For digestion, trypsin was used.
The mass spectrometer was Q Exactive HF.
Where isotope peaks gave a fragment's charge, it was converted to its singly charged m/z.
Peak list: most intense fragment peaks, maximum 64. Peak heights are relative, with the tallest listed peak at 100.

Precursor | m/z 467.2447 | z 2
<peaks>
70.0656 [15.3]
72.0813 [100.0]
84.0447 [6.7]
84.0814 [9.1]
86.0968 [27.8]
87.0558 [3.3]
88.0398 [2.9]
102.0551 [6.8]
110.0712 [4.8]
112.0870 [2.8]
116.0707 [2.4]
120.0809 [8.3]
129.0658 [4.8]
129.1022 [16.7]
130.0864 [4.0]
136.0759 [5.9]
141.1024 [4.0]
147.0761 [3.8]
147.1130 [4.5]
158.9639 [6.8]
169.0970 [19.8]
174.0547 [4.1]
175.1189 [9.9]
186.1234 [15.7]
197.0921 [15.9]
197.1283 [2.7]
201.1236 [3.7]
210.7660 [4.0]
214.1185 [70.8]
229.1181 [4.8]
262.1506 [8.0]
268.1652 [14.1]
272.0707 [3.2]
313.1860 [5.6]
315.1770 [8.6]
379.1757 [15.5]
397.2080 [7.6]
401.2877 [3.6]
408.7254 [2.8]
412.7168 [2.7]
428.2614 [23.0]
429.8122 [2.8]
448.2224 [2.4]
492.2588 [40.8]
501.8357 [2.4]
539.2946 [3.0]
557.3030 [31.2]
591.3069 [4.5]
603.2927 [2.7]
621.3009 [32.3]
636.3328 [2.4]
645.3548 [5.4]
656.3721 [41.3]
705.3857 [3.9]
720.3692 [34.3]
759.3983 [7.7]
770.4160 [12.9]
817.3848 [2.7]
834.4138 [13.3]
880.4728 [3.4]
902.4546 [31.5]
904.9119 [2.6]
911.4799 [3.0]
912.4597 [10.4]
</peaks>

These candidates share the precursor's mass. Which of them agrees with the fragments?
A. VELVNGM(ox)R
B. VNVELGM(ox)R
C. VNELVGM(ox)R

Answer: B

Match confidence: 99%
Fragment ions: [(72.0813, "Imm-V"), (84.0447, "Imm-E-H2O"), (86.0968, "Imm-L/I"), (87.0558, "Imm-N"), (102.0551, "Imm-E"), (112.0870, "Imm-R-NH3"), (175.1189, "y1"), (186.1234, "a2"), (197.0921, "b2-NH3"), (201.1236, "int. VE-CO"), (214.1185, "b2"), (229.1181, "int. VE"), (313.1860, "b3"), (315.1770, "y3-CH4SO"), (379.1757, "y3"), (428.2614, "y4-CH4SO"), (492.2588, "y4"), (557.3030, "y5-CH4SO"), (603.2927, "y5-H2O"), (621.3009, "y5"), (656.3721, "y6-CH4SO"), (720.3692, "y6"), (770.4160, "y7-CH4SO"), (817.3848, "y7-NH3"), (834.4138, "y7")]